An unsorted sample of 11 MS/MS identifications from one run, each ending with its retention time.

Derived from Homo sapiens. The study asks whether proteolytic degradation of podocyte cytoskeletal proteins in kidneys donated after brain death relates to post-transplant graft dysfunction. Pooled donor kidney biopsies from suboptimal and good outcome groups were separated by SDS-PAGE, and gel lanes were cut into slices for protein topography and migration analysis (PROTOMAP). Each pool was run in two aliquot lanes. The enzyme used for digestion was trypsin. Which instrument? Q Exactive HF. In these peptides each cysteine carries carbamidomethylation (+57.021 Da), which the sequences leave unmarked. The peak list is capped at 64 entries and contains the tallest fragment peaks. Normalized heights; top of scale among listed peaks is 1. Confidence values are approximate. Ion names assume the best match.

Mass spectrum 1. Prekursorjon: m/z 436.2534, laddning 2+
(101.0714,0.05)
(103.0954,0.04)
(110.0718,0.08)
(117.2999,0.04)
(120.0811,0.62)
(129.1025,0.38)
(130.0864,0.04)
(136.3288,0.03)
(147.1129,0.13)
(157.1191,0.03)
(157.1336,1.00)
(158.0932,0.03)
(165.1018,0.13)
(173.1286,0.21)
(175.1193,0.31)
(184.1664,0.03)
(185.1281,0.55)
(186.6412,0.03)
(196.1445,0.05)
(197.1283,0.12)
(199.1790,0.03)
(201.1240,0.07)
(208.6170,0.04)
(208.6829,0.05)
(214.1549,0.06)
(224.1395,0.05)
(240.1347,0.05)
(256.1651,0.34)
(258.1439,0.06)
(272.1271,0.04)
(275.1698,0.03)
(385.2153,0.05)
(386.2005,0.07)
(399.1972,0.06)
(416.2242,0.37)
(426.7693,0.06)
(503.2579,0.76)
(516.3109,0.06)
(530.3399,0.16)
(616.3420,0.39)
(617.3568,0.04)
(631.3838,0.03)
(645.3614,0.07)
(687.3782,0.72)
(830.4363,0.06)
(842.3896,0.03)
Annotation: y1 = 175.1193, y4 = 416.2242, y4²⁺ = 208.6170, y5 = 503.2579, y6 = 616.3420, y7 = 687.3782, b2 = 185.1281, b3 = 256.1651, y1-NH3 = 158.0932, y4-NH3 = 399.1972, a2 = 157.1336, internal IS-CO = 173.1286, internal IS = 201.1240
Hits:
1. ALAISPSGR (confidence 99%)
Retention time: 32.2 min

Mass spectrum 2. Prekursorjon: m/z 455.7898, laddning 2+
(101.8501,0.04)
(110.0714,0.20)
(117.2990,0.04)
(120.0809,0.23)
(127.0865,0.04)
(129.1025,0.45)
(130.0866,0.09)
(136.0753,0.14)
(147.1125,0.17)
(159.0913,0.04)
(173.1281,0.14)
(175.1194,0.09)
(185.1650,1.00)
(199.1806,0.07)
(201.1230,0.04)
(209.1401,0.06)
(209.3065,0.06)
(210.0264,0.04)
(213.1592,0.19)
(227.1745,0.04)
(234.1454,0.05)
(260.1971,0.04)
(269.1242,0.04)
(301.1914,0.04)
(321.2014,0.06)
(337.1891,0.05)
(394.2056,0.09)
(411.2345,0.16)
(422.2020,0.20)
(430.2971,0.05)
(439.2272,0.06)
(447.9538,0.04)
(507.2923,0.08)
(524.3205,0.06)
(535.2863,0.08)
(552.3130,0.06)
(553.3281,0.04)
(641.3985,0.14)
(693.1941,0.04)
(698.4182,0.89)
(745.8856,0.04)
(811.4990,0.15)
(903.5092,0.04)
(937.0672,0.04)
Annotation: y1 = 147.1125, y2 = 260.1971, y4 = 430.2971, y6 = 641.3985, y6²⁺ = 321.2014, y7 = 698.4182, y8 = 811.4990, b2 = 213.1592, y1-H2O = 129.1025, y1-NH3 = 130.0866, a2 = 185.1650, internal LL-CO = 199.1806, internal LL = 227.1745, internal GPN = 269.1242
Hits:
1. VLGPNGLLK (confidence 99%)
Retention time: 43.4 min

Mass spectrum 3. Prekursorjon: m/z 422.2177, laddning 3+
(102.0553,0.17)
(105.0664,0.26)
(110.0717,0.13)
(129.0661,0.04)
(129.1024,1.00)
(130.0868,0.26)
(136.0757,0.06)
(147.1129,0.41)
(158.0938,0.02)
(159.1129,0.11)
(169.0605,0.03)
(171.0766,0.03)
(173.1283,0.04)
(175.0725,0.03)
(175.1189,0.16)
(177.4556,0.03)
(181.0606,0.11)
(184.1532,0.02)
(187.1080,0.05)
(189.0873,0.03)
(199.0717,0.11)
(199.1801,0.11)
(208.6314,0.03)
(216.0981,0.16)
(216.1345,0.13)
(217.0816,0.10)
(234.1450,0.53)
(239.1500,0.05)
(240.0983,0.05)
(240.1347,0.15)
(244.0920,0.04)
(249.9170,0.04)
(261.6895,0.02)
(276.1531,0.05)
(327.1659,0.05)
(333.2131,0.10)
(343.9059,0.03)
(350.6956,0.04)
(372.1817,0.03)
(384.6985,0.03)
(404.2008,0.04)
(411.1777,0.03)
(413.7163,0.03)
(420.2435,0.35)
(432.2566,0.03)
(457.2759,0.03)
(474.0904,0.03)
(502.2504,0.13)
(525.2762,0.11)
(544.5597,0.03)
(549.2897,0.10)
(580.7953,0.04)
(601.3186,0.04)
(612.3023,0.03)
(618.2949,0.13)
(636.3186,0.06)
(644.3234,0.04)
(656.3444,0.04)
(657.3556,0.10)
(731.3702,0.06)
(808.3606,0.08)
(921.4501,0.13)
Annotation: y1 = 147.1129, y2 = 234.1450, y3 = 333.2131, y4 = 420.2435, y5 = 549.2897, y6 = 636.3186, y8 = 808.3606, y9 = 921.4501, y10²⁺ = 525.2762, b2 = 216.0981, b4 = 457.2759, y1-H2O = 129.1024, y1-NH3 = 130.0868, y2-H2O = 216.1345, y11-NH3²⁺ = 580.7953, b2-NH3 = 199.0717, b3-NH3 = 327.1659, b6-NH3 = 612.3023, internal SV-CO = 159.1129, internal SV = 187.1080, internal SE-CO = 189.0873, internal SE = 217.0816, immonium E = 102.0553
Hits:
1. SQKLGDSESVSK (confidence 99%)
Retention time: 21.9 min

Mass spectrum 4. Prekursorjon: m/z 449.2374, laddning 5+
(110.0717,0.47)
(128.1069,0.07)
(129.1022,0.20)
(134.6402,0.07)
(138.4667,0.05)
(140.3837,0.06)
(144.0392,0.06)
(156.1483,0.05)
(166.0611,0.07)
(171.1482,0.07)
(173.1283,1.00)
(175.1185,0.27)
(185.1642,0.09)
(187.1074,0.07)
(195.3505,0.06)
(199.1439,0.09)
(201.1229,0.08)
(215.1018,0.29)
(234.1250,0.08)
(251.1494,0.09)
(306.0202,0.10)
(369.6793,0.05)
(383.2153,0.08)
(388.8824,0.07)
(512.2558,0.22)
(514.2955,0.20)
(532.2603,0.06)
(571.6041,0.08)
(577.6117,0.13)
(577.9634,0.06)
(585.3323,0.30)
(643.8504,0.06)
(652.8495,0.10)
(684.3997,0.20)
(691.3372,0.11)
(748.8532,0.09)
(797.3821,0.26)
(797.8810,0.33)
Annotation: y1 = 175.1185, y3 = 383.2153, y4 = 512.2558, y6²⁺ = 369.6793, y12²⁺ = 691.3372, y13²⁺ = 748.8532, y14²⁺ = 797.3821, y15³⁺ = 577.6117, b2 = 201.1229, b12²⁺ = 652.8495, b12-H2O²⁺ = 643.8504, a2 = 173.1283, internal VV-CO = 171.1482, internal VV = 199.1439, internal IH = 251.1494, immonium H = 110.0717, y14²⁺ isotope = 797.8810
Hits:
1. SIVVIHPDTGRELSPEEAHR (confidence 99%)
Retention time: 37.1 min

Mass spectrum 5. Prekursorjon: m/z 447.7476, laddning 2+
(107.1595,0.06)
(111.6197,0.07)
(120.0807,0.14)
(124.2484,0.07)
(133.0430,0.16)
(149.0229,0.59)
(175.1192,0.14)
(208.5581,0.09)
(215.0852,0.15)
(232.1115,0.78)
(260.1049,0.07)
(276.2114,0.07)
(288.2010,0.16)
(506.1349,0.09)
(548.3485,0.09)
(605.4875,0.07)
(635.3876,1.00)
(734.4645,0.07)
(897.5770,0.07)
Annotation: y1 = 175.1192, y2 = 288.2010, y4 = 548.3485, y5 = 635.3876, y6 = 734.4645, b2 = 260.1049, a1 = 133.0430, a2 = 232.1115, immonium F = 120.0807
Hits:
1. CVSFILR (confidence 99%)
Retention time: 47.4 min

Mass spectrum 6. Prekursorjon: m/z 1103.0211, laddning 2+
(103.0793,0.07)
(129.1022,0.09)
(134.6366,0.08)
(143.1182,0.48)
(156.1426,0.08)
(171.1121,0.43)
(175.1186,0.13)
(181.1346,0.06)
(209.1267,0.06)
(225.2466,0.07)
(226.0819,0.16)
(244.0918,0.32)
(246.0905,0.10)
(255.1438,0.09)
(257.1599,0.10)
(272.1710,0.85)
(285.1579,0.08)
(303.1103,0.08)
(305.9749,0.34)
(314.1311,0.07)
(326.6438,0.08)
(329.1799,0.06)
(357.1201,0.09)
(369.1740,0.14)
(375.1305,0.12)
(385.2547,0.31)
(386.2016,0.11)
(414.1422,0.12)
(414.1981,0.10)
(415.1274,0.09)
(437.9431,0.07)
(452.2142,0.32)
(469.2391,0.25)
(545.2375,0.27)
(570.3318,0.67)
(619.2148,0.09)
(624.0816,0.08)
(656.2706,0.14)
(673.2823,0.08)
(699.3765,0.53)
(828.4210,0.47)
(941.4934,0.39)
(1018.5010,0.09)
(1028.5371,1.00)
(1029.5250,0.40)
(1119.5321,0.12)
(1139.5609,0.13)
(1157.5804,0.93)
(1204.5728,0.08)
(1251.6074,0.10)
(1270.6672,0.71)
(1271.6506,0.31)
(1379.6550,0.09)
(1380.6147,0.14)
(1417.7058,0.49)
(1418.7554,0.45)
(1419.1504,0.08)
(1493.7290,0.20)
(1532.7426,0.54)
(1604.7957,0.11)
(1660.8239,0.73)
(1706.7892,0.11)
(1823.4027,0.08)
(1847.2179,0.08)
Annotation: y1 = 175.1186, y2 = 272.1710, y3 = 385.2547, y5 = 570.3318, y6 = 699.3765, y7 = 828.4210, y8 = 941.4934, y9 = 1028.5371, y10 = 1157.5804, y11 = 1270.6672, y13 = 1532.7426, y15 = 1660.8239, b2 = 171.1121, b4 = 414.1981, b5 = 545.2375, y2-NH3 = 255.1438, y10-H2O = 1139.5609, b7-NH3 = 656.2706, a2 = 143.1182, a4 = 386.2016, internal EN-H2O = 226.0819, internal EN = 244.0918, internal NM = 246.0905, internal NMG = 303.1103, internal ENM-H2O = 357.1201, internal ENM = 375.1305
Hits:
1. GLENMGADFLESLEEGQLPR (confidence 90%)
Retention time: 78.5 min

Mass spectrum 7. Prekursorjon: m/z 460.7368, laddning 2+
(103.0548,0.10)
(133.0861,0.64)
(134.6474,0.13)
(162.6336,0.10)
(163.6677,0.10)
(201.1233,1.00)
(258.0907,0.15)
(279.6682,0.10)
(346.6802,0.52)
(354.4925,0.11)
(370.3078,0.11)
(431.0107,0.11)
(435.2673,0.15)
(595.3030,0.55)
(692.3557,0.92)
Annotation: y3 = 435.2673, y4 = 595.3030, y5 = 692.3557, y5²⁺ = 346.6802, a2 = 201.1233, internal PC = 258.0907
Hits:
1. DIPCIFR (confidence 98%)
Retention time: 55.2 min

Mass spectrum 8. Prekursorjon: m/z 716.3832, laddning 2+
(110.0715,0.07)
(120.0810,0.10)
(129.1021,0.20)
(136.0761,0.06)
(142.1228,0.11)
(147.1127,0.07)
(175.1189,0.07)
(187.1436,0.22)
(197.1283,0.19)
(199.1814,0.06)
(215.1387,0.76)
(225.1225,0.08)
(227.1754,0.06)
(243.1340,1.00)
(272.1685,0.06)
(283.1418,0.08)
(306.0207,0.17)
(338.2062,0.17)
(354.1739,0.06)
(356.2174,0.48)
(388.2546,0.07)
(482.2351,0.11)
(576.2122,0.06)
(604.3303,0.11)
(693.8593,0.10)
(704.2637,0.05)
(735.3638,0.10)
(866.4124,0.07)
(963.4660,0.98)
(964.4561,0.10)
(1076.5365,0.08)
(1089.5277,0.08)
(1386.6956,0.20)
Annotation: y1 = 147.1127, y3 = 388.2546, y5 = 604.3303, y6 = 735.3638, y7 = 866.4124, y8 = 963.4660, y8²⁺ = 482.2351, b2 = 243.1340, b3 = 356.2174, y1-H2O = 129.1021, b2-H2O = 225.1225, b3-H2O = 338.2062, a2 = 215.1387, internal IL-CO = 199.1814, internal IL = 227.1754, internal PMMTD = 576.2122
Hits:
1. EILLPMMTDQLK (confidence 99%)
Retention time: 64.2 min

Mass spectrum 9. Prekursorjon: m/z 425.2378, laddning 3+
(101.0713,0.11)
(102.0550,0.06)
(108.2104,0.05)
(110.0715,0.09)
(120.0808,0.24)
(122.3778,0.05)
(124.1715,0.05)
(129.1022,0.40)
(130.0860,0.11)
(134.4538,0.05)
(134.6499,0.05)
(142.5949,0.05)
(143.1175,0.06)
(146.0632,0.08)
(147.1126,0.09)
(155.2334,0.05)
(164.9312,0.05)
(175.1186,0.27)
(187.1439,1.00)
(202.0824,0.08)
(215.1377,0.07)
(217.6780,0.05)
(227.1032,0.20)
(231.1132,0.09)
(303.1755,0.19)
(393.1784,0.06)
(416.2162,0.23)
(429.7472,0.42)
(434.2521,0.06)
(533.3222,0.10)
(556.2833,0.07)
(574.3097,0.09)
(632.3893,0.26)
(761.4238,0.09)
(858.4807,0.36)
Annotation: y1 = 175.1186, y3 = 434.2521, y4 = 533.3222, y5 = 632.3893, y6 = 761.4238, y7 = 858.4807, y7²⁺ = 429.7472, b2 = 215.1377, b4 = 416.2162, a2 = 187.1439, internal SN = 202.0824, internal PE = 227.1032, internal VM = 231.1132, immonium E = 102.0550
Hits:
1. TISNPEVVMKR (confidence 99%)
Retention time: 32.1 min

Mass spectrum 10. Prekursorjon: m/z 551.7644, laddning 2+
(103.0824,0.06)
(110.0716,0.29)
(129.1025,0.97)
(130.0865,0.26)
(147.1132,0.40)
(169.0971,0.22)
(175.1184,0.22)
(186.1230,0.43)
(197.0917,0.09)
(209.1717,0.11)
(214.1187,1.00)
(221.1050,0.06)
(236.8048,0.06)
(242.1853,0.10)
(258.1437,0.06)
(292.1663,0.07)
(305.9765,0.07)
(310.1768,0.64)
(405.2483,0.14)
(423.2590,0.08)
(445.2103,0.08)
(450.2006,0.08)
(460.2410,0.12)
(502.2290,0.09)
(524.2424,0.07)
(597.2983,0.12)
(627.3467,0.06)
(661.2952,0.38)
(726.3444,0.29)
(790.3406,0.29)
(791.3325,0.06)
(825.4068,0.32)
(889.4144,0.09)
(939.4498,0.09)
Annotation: y1 = 147.1132, y4 = 524.2424, y5 = 661.2952, y6 = 790.3406, y7 = 889.4144, y7²⁺ = 445.2103, y8²⁺ = 502.2290, b2 = 214.1187, y1-H2O = 129.1025, y1-NH3 = 130.0865, y2-H2O = 258.1437, y4-CH4SO = 460.2410, y5-CH4SO = 597.2983, y6-CH4SO = 726.3444, y7-CH4SO = 825.4068, y8-CH4SO = 939.4498, b2-NH3 = 197.0917, a2 = 186.1230, immonium H = 110.0716
Hits:
1. VNVEHM[Oxidation]TEK (confidence 99%)
Retention time: 19.2 min

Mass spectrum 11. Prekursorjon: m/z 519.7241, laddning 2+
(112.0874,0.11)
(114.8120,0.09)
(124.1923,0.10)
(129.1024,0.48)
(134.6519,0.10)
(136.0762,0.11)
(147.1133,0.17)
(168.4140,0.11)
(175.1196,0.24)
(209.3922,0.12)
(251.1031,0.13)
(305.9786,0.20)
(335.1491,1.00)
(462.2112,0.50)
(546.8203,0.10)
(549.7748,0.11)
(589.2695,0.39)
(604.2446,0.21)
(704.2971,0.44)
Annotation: y1 = 175.1196, y2 = 335.1491, y5 = 604.2446, y7²⁺ = 462.2112, b5 = 589.2695, b6 = 704.2971, a2 = 251.1031, immonium R-NH3 = 112.0874, immonium Y = 136.0762
Hits:
1. DYRGPDCR (confidence 99%)
Retention time: 21.7 min